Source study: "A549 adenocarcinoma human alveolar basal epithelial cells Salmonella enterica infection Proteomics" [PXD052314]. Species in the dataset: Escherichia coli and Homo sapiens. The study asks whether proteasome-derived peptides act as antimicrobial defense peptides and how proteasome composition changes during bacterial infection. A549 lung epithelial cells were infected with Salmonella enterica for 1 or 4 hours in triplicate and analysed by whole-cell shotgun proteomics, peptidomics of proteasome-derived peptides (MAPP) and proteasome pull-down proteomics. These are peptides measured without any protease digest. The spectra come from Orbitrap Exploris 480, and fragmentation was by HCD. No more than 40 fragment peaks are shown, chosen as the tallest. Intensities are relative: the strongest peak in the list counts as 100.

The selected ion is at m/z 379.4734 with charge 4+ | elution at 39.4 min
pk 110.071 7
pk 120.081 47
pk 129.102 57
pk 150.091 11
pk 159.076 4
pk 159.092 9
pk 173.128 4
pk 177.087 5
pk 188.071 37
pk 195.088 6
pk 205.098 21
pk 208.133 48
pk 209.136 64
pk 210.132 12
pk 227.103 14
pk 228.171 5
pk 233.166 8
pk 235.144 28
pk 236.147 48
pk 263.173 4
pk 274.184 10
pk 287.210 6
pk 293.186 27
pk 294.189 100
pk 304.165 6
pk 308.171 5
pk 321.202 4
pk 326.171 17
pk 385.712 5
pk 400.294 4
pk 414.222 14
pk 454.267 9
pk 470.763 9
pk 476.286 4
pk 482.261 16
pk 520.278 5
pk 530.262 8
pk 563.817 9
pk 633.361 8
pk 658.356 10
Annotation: y5 520.278, y6 +L 633.361, y7^2+ +H 385.712, y8^2+ +G 414.222, y9^2+ +I 470.763, y11^2+ +SV 563.817, b4 476.286, y6-18^2+ 308.171, a2 233.166, immonium H 110.071, immonium F 120.081
Putative peptide: FIKSVIGHLQTKGS (confidence 99%)
Modifications: none | Formula: C69H115N19O19 | Theoretical neutral mass: 1513.8617 Da | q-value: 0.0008 | From protein: Isocitrate dehydrogenase [NAD] subunit beta, mitochondrial (IDH3B, O43837) | Position in protein: 372-385